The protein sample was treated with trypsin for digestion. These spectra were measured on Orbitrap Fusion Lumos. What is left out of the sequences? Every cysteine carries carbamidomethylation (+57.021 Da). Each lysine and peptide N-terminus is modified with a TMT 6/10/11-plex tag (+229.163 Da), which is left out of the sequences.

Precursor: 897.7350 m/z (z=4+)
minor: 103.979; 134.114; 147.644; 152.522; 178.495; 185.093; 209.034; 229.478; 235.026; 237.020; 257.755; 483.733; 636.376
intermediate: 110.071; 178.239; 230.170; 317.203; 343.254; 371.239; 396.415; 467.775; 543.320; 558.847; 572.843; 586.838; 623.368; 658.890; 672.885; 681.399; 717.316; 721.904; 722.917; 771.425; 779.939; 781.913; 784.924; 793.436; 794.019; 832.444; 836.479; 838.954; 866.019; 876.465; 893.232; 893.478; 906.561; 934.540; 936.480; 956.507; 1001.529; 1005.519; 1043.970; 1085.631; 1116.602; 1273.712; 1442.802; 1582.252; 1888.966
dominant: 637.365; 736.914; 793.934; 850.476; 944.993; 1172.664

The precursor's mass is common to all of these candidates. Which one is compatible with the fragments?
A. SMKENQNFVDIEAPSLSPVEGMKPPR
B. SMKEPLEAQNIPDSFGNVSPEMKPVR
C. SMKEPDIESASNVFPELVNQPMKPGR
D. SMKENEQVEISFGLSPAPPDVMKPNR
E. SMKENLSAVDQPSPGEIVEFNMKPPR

The answer is B. Compare the matched b and y ions: 3 for A, 23 for B, 3 for C, 3 for D and 3 for E.

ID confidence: firm
Annotated peaks: 185.093 (int SP), 230.170 (intact tag), 317.203 (b(1)+), 371.239 (y(3)+), 467.775 (b(4)++), 543.320 (y(7)++), 572.843 (b(6)++), 586.838 (y(8)++), 636.376 (y(9)++), 637.365 (b(7)++), 672.885 (b(8)++), 721.904 (y(11)++), 736.914 (b(9)++), 784.924 (b(10)-H2O++), 793.934 (b(10)++), 838.954 (y(13)++), 850.476 (b(11)++), 893.232 (precursor-H2O++++), 893.478 (precursor-NH3++++), 934.540 (b(4)+), 936.480 (y(15)-NH3++), 944.993 (y(15)++), 956.507 (b(13)++), 1001.529 (y(16)++), 1085.631 (y(7)+), 1172.664 (y(8)+), 1273.712 (b(7)+), 1442.802 (y(11)+), 1888.966 (y(15)+)